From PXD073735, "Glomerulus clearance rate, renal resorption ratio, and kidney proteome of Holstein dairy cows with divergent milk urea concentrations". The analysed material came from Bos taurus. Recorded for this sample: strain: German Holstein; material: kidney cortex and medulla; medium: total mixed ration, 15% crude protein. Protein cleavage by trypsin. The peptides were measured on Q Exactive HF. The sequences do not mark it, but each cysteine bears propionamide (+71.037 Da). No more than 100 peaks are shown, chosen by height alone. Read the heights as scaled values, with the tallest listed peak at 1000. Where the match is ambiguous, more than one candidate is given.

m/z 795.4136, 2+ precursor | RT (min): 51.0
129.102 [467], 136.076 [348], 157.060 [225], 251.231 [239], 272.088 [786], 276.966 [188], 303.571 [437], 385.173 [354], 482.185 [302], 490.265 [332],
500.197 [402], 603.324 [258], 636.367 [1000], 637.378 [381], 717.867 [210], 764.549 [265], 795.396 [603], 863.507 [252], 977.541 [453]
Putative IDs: {"[Formyl]-QDLDINNIPTYKK": "highly likely"}
Elemental formula: C70H112N18O24; Error: +1.9 ppm; Share of listed intensity explained: 69%; Bond coverage: 7 of 12; From protein: Calbindin (CALB1, P04467); Species: Bos taurus; Order taken from the database: N7-I8, P9-K13
Interpreted peaks: 636.367 y5+, 863.507 y7+, 977.541 y8+, 603.324 y10++, 157.060 b1+, 272.088 b2+, 385.173 b3+, 500.197 b4+, 129.102 y1-H2O+, 482.185 b4-H2O+, 490.265 internal-PTYK, 136.076 Y immonium